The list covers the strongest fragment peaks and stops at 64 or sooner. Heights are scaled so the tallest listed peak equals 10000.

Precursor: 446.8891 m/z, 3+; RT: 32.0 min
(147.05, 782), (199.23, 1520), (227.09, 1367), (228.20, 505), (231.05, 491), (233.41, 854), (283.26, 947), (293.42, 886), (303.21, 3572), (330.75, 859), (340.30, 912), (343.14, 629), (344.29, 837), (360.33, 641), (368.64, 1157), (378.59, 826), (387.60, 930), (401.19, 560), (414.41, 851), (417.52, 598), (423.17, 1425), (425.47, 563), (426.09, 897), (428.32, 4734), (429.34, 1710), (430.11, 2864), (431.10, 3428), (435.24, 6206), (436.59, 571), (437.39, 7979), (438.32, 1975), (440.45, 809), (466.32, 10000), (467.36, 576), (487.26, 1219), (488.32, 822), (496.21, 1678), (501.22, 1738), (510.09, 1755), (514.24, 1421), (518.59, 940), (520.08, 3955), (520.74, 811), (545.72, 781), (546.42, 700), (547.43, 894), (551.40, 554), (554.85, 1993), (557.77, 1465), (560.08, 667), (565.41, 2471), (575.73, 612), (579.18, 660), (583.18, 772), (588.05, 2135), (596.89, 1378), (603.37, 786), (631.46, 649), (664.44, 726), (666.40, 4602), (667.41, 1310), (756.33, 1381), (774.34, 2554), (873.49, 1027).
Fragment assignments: 147.05 [y1 +K], 303.21 [y3 +GV], 466.32 [y4 +Y], 565.41 [y5 +V], 283.26 [y5++], 340.30 [y6++ +N], 368.64 [y7++ +G], 554.85 [y11++], 231.05 [b2 +TE], 344.29 [b3 +L], 401.19 [b4 +G], 603.37 [b6 +SD], 330.75 [b7++ +G], 774.34 [b8 +N], 387.60 [b8++], 873.49 [b9 +V], 437.39 [b9++], 596.89 [b12++ +YGV], 756.33 [b8-H2O], 428.32 [b9-H2O++], 547.43 [b11++ or y5-H2O], 467.36 [y4 iso1]
Peptide: TELGSDGNVYGVK
Conf.: 0.99
Competing matches: none close
Chemical formula: C57H91N15O22
Precursor mass error: -0.6 ppm
Matched intensity: 44%
Bond coverage: 9 of 12
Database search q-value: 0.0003
Neutral mass: 1337.645 Da

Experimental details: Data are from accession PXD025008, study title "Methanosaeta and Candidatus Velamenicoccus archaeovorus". Metaproteomics of a methanogenic limonene-degrading enrichment culture containing Methanosaeta and the Omnitrophica (OP3) epibiont Candidatus Velamenicoccus archaeovorus, to study its predatory metabolism. Two replicate cultures were split by differential centrifugation into three cell fractions (10kS cells, 100S aggregates, 100S cells), each separated by SDS-PAGE into 10 gel slices. Recorded for this sample: run type: fraction series; organism: Methanosaeta and Candidatus Velamenicoccus archaeovorus (enrichment culture); material: cells; medium: methanogenic medium with limonene as carbon source; fraction: gel slice 10. The peptides come from proteins digested with trypsin. Instrument and fragmentation method: LTQ Orbitrap Velos, CID. Fragment tolerance: 0.5 m/z.